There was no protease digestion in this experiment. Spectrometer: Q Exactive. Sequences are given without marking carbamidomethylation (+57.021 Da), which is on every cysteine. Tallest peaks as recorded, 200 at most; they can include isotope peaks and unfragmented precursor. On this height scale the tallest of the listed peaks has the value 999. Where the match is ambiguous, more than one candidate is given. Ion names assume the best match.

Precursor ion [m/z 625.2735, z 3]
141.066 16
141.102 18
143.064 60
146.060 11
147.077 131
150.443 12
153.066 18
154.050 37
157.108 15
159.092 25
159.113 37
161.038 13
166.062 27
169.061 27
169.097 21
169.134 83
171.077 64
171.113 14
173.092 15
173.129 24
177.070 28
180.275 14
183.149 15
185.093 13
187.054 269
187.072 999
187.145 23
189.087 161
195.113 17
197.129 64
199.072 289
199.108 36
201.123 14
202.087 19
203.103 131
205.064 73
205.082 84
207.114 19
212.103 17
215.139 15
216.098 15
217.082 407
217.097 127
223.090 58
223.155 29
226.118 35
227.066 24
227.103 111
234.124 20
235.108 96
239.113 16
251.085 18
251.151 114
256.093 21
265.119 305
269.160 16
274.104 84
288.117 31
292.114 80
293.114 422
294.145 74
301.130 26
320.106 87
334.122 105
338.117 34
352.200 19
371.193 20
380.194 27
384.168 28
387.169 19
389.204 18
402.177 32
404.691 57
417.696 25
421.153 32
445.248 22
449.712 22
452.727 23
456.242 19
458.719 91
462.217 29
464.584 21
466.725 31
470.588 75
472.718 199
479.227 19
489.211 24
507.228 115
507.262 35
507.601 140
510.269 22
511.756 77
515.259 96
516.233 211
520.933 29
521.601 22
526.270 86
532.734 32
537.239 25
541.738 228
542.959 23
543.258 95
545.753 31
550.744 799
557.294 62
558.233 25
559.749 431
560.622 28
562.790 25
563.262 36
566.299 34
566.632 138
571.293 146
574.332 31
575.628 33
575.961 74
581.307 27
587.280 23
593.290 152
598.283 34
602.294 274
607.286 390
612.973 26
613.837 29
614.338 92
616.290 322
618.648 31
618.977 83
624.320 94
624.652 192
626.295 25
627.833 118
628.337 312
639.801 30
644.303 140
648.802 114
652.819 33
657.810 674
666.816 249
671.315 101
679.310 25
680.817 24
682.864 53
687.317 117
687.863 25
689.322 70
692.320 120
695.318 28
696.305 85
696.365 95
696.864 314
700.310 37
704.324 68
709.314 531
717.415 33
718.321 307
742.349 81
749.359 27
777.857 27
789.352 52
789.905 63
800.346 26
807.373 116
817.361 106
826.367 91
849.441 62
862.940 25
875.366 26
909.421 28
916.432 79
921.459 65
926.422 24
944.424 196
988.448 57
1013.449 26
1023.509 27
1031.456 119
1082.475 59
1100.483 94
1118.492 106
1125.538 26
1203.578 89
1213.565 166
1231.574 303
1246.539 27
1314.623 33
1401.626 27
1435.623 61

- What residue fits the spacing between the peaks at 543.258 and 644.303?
  The residue mass of threonine (T) is 101.048, which matches the gap of 101.045.

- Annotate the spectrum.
  b2	293.11
b4	543.26
b5	644.30
b6	807.37
b7	944.42
b7(2+)	472.72
b8	1031.46
b8(2+)	516.23
b9	1118.49
b9(2+)	559.75
b10	1231.57
b10(2+)	616.29
b11(2+)	666.82
y2-H2O	217.08
b6-H2O	789.35
b7-H2O	926.42
b8-H2O	1013.45
b8-H2O(2+)	507.23
b9-H2O	1100.48
b9-H2O(2+)	550.74
b10-H2O	1213.57
b10-H2O(2+)	607.29
b11-H2O	1314.62
b11-H2O(2+)	657.81
a2	265.12
a4	515.26
a7	916.43
a10	1203.58
SL-CO internal	173.13
LT-CO internal	187.15
LT-H2O internal	197.13
SL internal	201.12
FS-CO internal	207.11
LT internal	215.14
FS-H2O internal	217.10
LH-CO internal	223.16
FS internal	235.11
HT internal	239.11
LH internal	251.15
YH internal	301.13
LHT internal	352.20
ELH internal	380.19
HTY-H2O internal	384.17
SSLT internal	389.20
HTY internal	402.18
TYHS internal	489.21

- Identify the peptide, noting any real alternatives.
  YELHTYHSSLTCFSE - very strong

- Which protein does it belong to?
  C-type lectin domain family 6 member A (Clec6a, Q9JKF4, Mus musculus), residues 53 to 67.

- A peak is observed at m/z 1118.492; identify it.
  The peak at m/z 1118.492 comes from b9, that is, the first 9 residues (YELHTYHSS), charge 1+.

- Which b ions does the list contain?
  b2, b4, b5, b6, b7, b8, b9, b10 and b11.

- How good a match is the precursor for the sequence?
  -0.1 ppm, based on a calculated m/z of 625.2736.